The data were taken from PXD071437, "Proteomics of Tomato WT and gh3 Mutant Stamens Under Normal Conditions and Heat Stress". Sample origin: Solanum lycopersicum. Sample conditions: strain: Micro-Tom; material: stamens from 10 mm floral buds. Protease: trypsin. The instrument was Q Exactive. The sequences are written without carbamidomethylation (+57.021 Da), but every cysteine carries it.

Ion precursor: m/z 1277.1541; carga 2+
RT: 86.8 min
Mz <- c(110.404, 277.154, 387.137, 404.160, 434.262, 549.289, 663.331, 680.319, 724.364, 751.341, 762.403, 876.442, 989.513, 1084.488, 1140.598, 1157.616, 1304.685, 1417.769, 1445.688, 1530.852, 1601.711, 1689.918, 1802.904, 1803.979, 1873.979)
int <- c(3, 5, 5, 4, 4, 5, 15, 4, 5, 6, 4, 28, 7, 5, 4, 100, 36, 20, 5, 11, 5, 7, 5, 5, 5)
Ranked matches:
  LYQM[+15.9949]QANGTLLFPAINVNDSVTK: 0.99
Chemical formula: C113H181N29O36S | Theoretical neutral mass: 2552.2945 Da | Observed mass: 2552.294 Da
Peak annotations: 277.154 = b2 | 404.160 = int. QM[+15.9949]Q | 434.262 = y4 | 549.289 = y5 | 663.331 = y6 | 751.341 = b6 | 762.403 = y7 | 876.442 = y8 | 989.513 = y9 | 1140.598 = y11-NH3 | 1157.616 = y11 | 1304.685 = y12 | 1417.769 = y13 | 1530.852 = y14 | 1873.979 = y18